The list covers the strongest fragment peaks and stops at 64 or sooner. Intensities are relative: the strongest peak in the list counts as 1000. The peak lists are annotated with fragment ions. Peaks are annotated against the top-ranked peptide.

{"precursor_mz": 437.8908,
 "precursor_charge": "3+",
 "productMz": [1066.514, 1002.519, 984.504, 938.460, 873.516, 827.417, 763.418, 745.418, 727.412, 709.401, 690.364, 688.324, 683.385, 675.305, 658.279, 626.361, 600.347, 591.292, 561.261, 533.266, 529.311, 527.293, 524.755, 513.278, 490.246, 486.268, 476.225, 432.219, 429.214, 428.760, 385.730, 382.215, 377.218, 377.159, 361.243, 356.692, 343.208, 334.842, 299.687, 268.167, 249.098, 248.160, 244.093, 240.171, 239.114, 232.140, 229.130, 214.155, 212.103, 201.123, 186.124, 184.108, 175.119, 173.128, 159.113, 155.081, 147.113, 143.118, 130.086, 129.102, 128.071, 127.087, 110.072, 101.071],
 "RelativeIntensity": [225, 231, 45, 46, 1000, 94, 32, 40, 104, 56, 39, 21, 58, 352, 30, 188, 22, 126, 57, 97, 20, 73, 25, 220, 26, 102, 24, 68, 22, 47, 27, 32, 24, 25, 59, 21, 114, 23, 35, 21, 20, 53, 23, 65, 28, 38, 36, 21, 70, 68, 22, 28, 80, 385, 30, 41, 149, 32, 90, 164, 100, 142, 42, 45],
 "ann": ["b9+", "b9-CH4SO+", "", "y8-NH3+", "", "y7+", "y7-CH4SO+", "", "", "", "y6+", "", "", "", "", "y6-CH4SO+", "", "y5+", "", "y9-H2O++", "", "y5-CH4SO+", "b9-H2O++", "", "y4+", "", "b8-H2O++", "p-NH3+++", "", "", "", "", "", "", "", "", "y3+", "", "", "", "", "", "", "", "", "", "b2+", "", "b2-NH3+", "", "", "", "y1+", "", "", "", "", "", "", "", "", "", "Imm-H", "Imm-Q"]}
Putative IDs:
1. GK[Carbamyl]QQHVTM[Oxidation]PAR (confidence 85%)
Formula: C53H90N20O17S; Calculated mass: 1310.6514 Da; Measured neutral mass: 1310.651 Da

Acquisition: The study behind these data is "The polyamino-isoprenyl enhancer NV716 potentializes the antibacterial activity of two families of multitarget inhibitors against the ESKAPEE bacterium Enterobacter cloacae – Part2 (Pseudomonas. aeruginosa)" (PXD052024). Source organism: Pseudomonas aeruginosa BWHPSA046. Experimental condition: strain: PAO1; material: total cell lysate; extract: streptavidin enrichment of desthiobiotin-clicked proteins. The digest was prepared with trypsin. Instrument used: Q Exactive Plus. The software merged each recognised isotope cluster into one peak at charge 1.